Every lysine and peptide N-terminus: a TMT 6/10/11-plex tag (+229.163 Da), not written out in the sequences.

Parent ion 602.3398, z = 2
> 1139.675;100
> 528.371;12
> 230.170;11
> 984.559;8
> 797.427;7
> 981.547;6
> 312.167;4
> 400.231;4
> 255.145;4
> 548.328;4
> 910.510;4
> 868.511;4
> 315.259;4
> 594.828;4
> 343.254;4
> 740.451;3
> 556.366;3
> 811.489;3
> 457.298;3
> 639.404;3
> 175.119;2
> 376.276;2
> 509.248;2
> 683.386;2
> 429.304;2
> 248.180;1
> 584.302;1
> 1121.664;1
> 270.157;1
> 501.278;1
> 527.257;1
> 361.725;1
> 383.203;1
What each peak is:
y(1) +R 175.119
y(4) +AGP 400.231
y(5) +T 501.278
b(1) +L 343.254
b(2) +N 457.298
b(3) +V 556.366
y(2)-NH3 255.145
y(3)-NH3 312.167
y(4)-NH3 383.203
y(7)-CH4SO 683.386
y(8)-CH4SO 797.427
b(4)-CH4SO 639.404
b(5)-CH4SO 740.451
b(6)-CH4SO 811.489
b(7)-CH4SO 868.511
a(1) 315.259
a(2) 429.304
a(3) 528.371
intact tag 230.170
First choice: LNVM(ox)TAGPR
How sure: 0.99
Molecular formula: C48[13C]4H91N14[15N]O15S
Monoisotopic mass: 1202.6644 Da
Error: +0.5 ppm
Explained intensity: 36%
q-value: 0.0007
Taxon: Canis lupus
Measured neutral mass: 1202.665 Da
Residues the ladder does not order: A6-P8

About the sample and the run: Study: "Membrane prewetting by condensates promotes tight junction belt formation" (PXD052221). Organism(s): Canis lupus familiaris. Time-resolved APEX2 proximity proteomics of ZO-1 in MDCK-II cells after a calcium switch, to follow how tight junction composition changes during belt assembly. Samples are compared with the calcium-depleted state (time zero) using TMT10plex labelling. Sample details: strain: MDCK-II. The peptides result from digestion with trypsin. Source instrument: Orbitrap Fusion Lumos.